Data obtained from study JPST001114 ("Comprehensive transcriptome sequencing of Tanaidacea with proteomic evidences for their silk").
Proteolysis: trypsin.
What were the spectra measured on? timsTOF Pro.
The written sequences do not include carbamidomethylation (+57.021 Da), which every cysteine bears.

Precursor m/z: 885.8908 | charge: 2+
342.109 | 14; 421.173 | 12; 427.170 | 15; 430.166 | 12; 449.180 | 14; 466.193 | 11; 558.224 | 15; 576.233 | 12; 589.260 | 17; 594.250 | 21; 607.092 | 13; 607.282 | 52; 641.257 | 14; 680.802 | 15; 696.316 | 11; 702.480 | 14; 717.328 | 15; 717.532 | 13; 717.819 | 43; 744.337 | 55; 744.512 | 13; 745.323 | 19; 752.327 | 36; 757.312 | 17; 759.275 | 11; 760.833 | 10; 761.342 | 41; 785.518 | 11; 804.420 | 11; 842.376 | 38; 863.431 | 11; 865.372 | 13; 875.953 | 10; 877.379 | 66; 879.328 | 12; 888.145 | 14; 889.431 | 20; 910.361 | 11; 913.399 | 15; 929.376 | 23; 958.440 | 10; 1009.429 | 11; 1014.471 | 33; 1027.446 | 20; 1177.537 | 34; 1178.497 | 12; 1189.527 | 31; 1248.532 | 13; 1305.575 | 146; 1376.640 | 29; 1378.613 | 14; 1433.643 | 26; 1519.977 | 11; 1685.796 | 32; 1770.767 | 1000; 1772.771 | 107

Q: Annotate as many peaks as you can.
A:
607.28,y6
744.34,y7 +H
1014.47,y10 +GNV
1177.54,y11 +Y
1305.58,y13 +GA
1376.64,y14 +A
1433.64,y15 +G
717.33,y15(2+)
760.83,y16(2+) +S
842.38,y17(2+) +Y
466.19,b5
594.25,b7 +GA
757.31,b8 +Y
1027.45,b11 +GNV
752.33,y16-NH3(2+)
576.23,b7-H2O
910.36,b10-H2O
1009.43,b11-H2O
877.38,p-NH3(2+)
1770.77,p

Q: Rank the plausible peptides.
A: SYSGAGAYGNVHSNSGSR - 99%